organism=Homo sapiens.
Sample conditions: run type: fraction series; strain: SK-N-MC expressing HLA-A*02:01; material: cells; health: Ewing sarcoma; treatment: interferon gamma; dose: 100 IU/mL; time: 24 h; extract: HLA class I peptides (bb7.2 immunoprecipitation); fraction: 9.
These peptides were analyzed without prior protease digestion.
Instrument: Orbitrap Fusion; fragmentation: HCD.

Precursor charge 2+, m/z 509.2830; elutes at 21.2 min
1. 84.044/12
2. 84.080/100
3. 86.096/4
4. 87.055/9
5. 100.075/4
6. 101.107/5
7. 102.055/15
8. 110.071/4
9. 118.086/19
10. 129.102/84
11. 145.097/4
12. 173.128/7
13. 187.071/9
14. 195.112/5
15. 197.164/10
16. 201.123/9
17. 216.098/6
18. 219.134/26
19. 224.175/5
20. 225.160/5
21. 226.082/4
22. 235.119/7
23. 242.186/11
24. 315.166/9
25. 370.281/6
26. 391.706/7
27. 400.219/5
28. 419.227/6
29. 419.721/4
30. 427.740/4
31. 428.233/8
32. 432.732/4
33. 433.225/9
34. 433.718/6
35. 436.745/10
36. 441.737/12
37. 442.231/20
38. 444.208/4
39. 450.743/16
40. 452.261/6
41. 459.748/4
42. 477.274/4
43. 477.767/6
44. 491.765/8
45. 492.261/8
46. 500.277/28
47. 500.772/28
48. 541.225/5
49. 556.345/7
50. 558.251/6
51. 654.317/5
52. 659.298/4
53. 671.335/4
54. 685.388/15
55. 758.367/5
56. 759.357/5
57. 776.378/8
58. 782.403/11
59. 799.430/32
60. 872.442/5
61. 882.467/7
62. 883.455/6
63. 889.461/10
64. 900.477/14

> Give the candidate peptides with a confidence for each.
KLKGEENTV
Confidence: very high

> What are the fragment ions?
- y1, 118.09
- y2, 219.13
- y7, 776.38
- y8, 889.46
- b2, 242.19
- b3, 370.28
- b5, 556.35
- b6, 685.39
- b7, 799.43
- b7²⁺, 400.22
- b8, 900.48
- b8²⁺, 450.74
- y1-H2O, 100.08
- y2-H2O, 201.12
- y3-H2O, 315.17
- y4-H2O, 444.21
- y7-H2O, 758.37
- y7-NH3, 759.36
- y8-NH3, 872.44
- b2-H2O, 224.18
- b2-NH3, 225.16
- b7-NH3, 782.40
- b7-NH3²⁺, 391.71
- b8-H2O, 882.47
- b8-NH3, 883.46
- b8-H2O²⁺, 441.74
- b8-NH3²⁺, 442.23
- a1, 101.11
- precursor-H2O²⁺, 500.28
- precursor-NH3²⁺, 500.77
- int GE, 187.07
- int NT, 216.10
- E-H2O immonium, 84.04
- K-NH3 immonium, 84.08
- L/I immonium, 86.10
- N immonium, 87.06
- E immonium, 102.06

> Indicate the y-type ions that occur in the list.
y1, y2, y7 and y8.